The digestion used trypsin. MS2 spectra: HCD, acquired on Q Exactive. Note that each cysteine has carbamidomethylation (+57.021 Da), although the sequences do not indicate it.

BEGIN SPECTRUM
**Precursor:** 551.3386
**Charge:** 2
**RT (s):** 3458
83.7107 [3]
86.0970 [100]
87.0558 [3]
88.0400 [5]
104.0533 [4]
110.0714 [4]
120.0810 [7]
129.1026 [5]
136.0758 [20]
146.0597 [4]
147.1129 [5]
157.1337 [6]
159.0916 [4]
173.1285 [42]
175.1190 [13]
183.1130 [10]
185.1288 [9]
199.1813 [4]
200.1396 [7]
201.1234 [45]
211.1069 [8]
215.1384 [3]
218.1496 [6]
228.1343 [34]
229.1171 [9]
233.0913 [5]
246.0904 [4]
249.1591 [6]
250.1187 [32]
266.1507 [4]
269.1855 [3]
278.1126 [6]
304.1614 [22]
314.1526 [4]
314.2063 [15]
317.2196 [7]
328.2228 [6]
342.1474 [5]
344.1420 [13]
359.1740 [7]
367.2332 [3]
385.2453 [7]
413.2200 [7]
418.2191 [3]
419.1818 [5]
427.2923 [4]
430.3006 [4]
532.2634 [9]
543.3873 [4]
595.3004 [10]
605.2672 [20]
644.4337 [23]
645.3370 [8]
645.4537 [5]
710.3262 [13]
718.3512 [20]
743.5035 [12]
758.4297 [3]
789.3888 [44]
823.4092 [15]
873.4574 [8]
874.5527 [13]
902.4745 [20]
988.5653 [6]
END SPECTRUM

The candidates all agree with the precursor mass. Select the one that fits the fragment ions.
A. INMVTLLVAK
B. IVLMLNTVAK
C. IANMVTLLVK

Best fit: A

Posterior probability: 0.99
Marked peaks: Imm-L/I at 86.0970 | Imm-N at 87.0558 | Imm-M at 104.0533 | y1-18 at 129.1026 | y1 at 147.1129 | a2 at 200.1396 | y2-17 at 201.1234 | b2-17 at 211.1069 | y2 at 218.1496 | b2 at 228.1343 | y6-17^2 at 314.2063 | y3 at 317.2196 | int TLL at 328.2228 | b3-17 at 342.1474 | b3 at 359.1740 | int VTLL at 427.2923 | y4 at 430.3006 | y5 at 543.3873 | y6 at 644.4337 | y7 at 743.5035
Further peaks fit a co-eluting peptide: SLIALWDER/2 at m/z 551.80, with y1 at 175.1190 | y2 at 304.1614 | b4 at 385.2453 | y4 at 605.2672 | y5 at 718.3512 | y6 at 789.3888 | y7 at 902.4745